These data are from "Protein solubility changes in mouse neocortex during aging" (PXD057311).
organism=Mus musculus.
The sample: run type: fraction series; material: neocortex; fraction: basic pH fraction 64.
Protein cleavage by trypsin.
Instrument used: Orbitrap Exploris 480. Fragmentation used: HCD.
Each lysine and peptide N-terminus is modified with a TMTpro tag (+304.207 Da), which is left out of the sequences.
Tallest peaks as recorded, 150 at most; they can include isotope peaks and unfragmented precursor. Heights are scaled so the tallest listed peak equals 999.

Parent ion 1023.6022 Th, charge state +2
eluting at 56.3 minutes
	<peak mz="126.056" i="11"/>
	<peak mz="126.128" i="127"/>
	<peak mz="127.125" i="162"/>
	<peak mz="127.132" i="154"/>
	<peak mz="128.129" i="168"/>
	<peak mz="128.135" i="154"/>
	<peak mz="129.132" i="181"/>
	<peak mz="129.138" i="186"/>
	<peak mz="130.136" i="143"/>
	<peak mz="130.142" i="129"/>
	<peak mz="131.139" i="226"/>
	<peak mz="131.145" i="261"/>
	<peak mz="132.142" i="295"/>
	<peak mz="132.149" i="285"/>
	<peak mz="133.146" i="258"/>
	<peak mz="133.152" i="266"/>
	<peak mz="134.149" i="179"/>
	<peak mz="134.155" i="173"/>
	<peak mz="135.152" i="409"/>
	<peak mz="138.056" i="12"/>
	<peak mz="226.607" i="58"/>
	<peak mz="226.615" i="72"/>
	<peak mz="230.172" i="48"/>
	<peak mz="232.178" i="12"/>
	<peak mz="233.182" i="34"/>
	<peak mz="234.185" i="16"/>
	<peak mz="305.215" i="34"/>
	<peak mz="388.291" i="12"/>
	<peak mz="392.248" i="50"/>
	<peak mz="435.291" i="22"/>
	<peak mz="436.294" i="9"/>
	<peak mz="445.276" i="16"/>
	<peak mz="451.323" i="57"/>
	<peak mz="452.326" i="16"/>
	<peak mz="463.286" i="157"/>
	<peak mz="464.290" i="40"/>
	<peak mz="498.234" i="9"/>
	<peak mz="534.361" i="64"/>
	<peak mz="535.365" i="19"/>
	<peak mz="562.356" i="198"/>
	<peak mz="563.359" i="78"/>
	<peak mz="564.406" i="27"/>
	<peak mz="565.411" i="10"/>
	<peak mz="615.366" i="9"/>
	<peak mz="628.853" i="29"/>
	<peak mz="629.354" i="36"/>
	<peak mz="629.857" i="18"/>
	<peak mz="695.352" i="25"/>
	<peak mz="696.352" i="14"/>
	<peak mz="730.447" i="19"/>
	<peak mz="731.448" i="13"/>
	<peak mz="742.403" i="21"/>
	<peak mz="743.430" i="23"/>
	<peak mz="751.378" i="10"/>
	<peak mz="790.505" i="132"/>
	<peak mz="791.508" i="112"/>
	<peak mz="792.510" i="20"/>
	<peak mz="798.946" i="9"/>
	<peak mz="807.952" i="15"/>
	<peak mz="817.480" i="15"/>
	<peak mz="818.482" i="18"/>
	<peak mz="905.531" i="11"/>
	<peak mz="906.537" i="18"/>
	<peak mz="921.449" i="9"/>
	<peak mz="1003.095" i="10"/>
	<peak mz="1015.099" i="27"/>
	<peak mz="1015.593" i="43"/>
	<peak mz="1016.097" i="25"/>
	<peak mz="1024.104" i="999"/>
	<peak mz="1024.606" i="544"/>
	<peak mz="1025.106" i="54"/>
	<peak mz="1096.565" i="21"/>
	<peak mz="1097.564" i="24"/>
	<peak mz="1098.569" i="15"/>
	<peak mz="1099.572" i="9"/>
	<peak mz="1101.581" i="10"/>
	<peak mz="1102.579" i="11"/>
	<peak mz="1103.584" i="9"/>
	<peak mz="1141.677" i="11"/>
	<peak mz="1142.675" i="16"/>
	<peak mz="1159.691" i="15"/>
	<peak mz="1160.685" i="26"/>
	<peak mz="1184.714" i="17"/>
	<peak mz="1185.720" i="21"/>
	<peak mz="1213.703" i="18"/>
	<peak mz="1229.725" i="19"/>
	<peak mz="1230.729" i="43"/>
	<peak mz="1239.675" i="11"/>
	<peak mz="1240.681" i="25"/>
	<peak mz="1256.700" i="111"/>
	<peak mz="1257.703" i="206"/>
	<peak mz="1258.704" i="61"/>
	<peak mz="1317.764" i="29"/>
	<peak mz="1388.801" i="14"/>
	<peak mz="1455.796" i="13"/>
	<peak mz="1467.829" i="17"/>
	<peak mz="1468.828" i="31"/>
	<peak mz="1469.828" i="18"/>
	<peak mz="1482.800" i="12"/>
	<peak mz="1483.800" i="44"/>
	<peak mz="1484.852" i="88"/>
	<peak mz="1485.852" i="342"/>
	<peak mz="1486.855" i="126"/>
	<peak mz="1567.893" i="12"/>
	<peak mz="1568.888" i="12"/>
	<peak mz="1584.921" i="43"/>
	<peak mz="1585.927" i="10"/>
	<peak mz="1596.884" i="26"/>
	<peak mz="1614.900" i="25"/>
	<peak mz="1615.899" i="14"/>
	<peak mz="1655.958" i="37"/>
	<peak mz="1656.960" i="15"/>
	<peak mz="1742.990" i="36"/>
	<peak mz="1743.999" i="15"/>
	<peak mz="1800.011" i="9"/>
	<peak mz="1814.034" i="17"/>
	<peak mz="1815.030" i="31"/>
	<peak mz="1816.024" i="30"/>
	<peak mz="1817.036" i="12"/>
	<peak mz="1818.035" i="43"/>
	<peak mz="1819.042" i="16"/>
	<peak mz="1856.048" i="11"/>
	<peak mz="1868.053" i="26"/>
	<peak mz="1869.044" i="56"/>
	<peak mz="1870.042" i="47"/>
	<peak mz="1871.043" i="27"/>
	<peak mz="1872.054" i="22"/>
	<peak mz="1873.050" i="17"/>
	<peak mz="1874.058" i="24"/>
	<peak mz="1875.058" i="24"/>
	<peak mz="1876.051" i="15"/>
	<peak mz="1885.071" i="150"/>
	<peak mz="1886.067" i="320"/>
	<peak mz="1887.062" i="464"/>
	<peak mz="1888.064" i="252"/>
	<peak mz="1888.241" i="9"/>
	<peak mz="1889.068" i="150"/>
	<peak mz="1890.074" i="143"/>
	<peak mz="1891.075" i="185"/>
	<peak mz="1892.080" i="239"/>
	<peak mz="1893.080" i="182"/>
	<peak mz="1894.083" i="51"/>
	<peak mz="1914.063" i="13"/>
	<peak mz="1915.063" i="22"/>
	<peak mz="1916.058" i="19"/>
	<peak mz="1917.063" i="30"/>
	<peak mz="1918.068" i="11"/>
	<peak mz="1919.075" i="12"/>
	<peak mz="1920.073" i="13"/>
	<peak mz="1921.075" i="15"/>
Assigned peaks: 135.152: reporter, 132.142: reporter, 132.149: reporter, 133.152: reporter, 131.145: reporter, 133.146: reporter, 131.139: reporter, 562.356: b3, 129.138: reporter, 129.132: reporter, 134.149: reporter, 134.155: reporter, 128.129: reporter, 127.125: reporter, 463.286: b2, 127.132: reporter, 128.135: reporter, 130.136: reporter, 790.505: y4, 130.142: reporter, 126.128: reporter, 791.508: y4 isotope, 1256.700: b10, 1484.852: y11, 563.359: b3 isotope, 534.361: a3, 451.323: y1, 392.248: b1, 464.290: b2 isotope, 629.354: b10^2+ isotope, 305.215: whole tag, 628.853: b10^2+, 564.406: y2, 435.291: a2, 792.510: y4 2nd isotope, 730.447: b5, 535.365: a3 isotope, 1229.725: y8, 629.857: b10^2+ 2nd isotope, 1467.829: y11-NH3, 452.326: y1 isotope, 445.276: b2-H2O, 817.480: b6, 731.448: b5 isotope, 1482.800: b12, 1239.675: b10-NH3, 905.531: y5, 1141.677: b9, 565.411: y2 isotope, 436.294: a2 isotope, 615.366: y8^2+, 498.234: internal RDPE
Interpretation: SAVPASPARDPELK - firm
Modified residues: only the fixed ones; Formula: C78[13C]14H154N20[15N]4O27; Theoretical neutral mass: 2045.1766 Da; Intensity explained: 46%; Bonds covered: 9 of 13; Protein: Distal membrane-arm assembly complex protein 1 (Dmac1, Q9CQ00); Residues: 31-44; Measured neutral mass: 2045.190 Da; Order taken from the database: P4-A5, P7-R9, P11-E12